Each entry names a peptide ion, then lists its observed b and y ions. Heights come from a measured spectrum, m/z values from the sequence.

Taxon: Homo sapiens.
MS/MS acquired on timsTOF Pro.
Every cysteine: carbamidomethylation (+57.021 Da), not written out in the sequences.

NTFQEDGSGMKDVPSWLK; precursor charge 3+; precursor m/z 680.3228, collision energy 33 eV
260.197 70 y2
630.361 67 y5
729.429 25 y6
774.872 80 y14++
838.901 64 y15++
912.435 41 y16++
946.928 100 b17++
1160.613 6 y10
1304.667 32 y12

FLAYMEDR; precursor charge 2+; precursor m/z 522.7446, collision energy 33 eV
261.160 41 b2
290.146 50 y2
332.197 56 b3
419.188 47 y3
550.229 43 y4
713.292 45 y5
784.329 100 y6
897.413 26 y7

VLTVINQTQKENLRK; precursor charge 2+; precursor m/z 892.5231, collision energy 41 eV
314.207 100 b3
413.276 71 b4
526.360 68 b5
530.341 70 y4
659.383 64 y5
768.461 75 b7
787.478 93 y6
915.537 77 y7
1016.585 94 y8
1258.686 14 y10